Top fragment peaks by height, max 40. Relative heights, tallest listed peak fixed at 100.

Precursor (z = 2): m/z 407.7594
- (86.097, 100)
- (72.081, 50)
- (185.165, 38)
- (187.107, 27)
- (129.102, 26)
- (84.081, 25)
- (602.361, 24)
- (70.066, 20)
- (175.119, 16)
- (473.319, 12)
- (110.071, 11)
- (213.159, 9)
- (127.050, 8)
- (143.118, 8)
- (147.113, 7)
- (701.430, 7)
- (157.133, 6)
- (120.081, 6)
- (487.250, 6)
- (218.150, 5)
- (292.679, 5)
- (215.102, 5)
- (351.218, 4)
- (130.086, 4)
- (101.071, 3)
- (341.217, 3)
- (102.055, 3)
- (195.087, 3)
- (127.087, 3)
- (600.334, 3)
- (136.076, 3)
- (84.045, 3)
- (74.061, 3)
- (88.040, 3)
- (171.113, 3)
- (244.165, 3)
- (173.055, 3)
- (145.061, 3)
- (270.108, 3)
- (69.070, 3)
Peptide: IVEGIKR (prob. 0.90)
Molecular formula: C36H67N11O10; Error: -3.7 ppm; Share of listed intensity explained: 64%; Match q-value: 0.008; Measured neutral mass: 813.504 Da; Order not shown by the fragments: G4-K6
Interpreted peaks:
175.119,y1
473.319,y4
602.361,y5
701.430,y6
351.218,y6^2
213.159,b2
292.679,y5-H2O^2
185.165,a2
143.118,int(GI-CO)
171.113,int(GI)
72.081,immonium V
84.045,immonium E-H2O
84.081,immonium K-NH3
86.097,immonium L/I
102.055,immonium E

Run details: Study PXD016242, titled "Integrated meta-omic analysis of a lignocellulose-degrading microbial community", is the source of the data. Sample conditions: organism: SEM1b microbial consortium (Ruminiclostridium thermocellum, Coprothermobacter proteolyticus, Methanothermobacter thermautotrophicus and others); material: cells from culture; medium: spruce cellulose medium; time: 13 h. Proteolytic enzyme: trypsin. Mass spectrometer Q Exactive, fragmentation HCD.